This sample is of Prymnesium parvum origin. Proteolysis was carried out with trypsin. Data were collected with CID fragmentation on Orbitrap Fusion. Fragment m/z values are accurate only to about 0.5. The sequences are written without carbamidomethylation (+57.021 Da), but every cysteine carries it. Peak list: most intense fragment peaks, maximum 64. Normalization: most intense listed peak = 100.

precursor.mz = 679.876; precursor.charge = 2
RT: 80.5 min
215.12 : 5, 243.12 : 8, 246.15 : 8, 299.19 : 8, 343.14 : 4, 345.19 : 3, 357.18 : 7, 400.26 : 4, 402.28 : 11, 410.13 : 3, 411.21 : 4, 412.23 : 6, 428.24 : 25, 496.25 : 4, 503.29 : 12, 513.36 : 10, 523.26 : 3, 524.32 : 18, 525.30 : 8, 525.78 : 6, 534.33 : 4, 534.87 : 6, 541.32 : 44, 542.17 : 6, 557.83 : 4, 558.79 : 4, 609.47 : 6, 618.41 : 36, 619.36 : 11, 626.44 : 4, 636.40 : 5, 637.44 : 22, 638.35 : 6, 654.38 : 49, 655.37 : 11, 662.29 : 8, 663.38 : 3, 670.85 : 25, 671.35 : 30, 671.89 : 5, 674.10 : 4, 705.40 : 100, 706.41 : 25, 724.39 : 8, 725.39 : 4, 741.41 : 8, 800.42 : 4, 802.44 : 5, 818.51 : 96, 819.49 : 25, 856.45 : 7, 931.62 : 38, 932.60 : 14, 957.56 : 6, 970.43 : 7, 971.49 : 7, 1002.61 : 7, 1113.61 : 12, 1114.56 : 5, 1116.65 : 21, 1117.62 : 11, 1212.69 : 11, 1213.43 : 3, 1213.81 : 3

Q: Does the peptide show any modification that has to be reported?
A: None to report.

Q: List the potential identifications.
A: LENALLSDTGVVK
P(correct): 99%

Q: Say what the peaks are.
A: 246.15 is y2 | 345.19 is y3 | 402.28 is y4 | 503.29 is y5 | 618.41 is y6 | 705.40 is y7 | 818.51 is y8 | 931.62 is y9 | 1002.61 is y10 | 1116.65 is y11 | 558.79 is y11(2+) | 243.12 is b2 | 357.18 is b3 | 428.24 is b4 | 541.32 is b5 | 654.38 is b6 | 741.41 is b7 | 856.45 is b8 | 957.56 is b9 | 1113.61 is b11 | 1212.69 is b12 | 800.42 is y8-H2O | 410.13 is b4-H2O | 411.21 is b4-NH3 | 523.26 is b5-H2O | 524.32 is b5-NH3 | 636.40 is b6-H2O | 637.44 is b6-NH3 | 724.39 is b7-NH3 | 215.12 is a2 | 400.26 is a4 | 513.36 is a5 | 626.44 is a6 | 670.85 is precursor-H2O(2+) | 525.30 is b5-NH3+i | 542.17 is b5+i | 619.36 is y6+i | 638.35 is b6-NH3+i | 655.37 is b6+i | 706.41 is y7+i | 725.39 is b7-NH3+i | 819.49 is y8+i | 932.60 is y9+i | 1114.56 is b11+i | 1117.62 is y11+i

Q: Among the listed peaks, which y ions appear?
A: y2, y3, y4, y5, y6, y7, y8, y9, y10 and y11.

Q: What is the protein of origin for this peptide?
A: non-specific serine/threonine protein kinase (AB1Y20_019401, A0AB34JUI1), residues 154 to 166.